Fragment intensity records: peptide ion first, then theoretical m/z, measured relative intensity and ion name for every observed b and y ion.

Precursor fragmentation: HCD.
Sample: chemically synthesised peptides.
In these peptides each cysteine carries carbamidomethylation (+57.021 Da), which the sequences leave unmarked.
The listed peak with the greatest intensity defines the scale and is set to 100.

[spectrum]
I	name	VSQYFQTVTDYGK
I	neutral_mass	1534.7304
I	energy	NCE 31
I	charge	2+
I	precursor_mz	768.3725
# Peak m/z;rel_int;Ion
147.113;14;y1
187.108;22;b2
204.134;48;y2
315.166;41;b3
367.198;70;y3
456.227;3;y8 2+
478.230;21;b4
482.225;39;y4
529.761;2;y9 2+
583.272;92;y5
625.298;6;b5
675.322;3;y11 2+
682.341;38;y6
753.357;2;b6
783.388;82;y7
854.404;1;b7
911.447;54;y8
1058.515;100;y9
1221.579;68;y10
1332.611;7;b11
1349.637;6;y11
1436.669;8;y12

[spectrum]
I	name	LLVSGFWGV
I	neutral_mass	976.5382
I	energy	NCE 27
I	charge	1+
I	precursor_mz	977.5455
# Peak m/z;rel_int;Ion
227.175;16;b2
326.244;11;b3
361.187;60;y3
470.297;16;b5
508.255;18;y4
617.366;100;b6
652.309;41;y6
751.377;34;y7
803.445;96;b7
860.466;42;b8

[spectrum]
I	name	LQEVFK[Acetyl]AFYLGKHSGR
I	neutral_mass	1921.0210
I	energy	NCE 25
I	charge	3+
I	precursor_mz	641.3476
# Peak m/z;rel_int;Ion
242.150;26;b2
371.193;8;b3
456.231;1;y4
470.261;3;b4
532.785;1;y9 2+
568.304;4;y10 2+
617.329;5;b5
641.348;100;y6
653.357;8;y11 2+
726.891;25;y12 2+
754.432;1;y7
776.425;20;y13 2+
840.946;98;y14 2+
904.976;7;y15 2+
1005.540;1;b8
1064.564;2;y9
1135.601;2;y10

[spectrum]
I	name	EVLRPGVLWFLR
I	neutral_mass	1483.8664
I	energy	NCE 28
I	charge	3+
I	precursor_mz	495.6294
# Peak m/z;rel_int;Ion
175.119;5;y1
218.139;2;y3 2+
229.118;3;b2
288.203;10;y2
311.179;11;y4 2+
367.721;8;y5 2+
432.769;1;b8 2+
435.271;57;y3
494.292;6;y8 2+
572.343;11;y9 2+
621.351;100;y4
628.885;55;y10 2+
652.378;2;b6
678.419;4;y11 2+
734.435;48;y5
751.446;11;b7
833.503;1;y6
864.530;6;b8
890.525;1;y7
987.577;3;y8

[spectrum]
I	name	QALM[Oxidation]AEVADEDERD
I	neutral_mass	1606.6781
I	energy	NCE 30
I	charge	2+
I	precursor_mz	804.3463
# Peak m/z;rel_int;Ion
200.103;37;b2
290.146;12;y2
313.187;36;b3
419.188;59;y3
460.222;17;b4
531.260;4;b5
534.215;10;y4
660.302;8;b6
663.258;40;y5
704.798;7;y12 2+
737.828;5;b13 2+
778.285;34;y6
849.322;100;y7
948.391;88;y8
1077.433;59;y9
1148.470;100;y10
1295.506;29;y11
1408.590;12;y12

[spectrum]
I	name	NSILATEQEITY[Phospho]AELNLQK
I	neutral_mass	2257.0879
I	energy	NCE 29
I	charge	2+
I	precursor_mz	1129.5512
# Peak m/z;rel_int;Ion
147.113;4;y1
202.082;26;b2
275.171;10;y2
315.166;100;b3
388.255;15;y3
428.250;37;b4
499.287;16;b5
502.298;37;y4
600.335;9;b6
615.382;26;y5
729.378;8;b7
744.425;23;y6
815.462;36;y7
857.436;8;b8
972.472;5;y16 2+
986.479;19;b9
1058.492;27;y8
1099.563;6;b10
1159.539;60;y9
1272.624;50;y10
1401.666;28;y11
1514.677;6;b13
1529.725;7;y12
1658.767;10;y13
1759.815;14;y14
1830.852;8;y15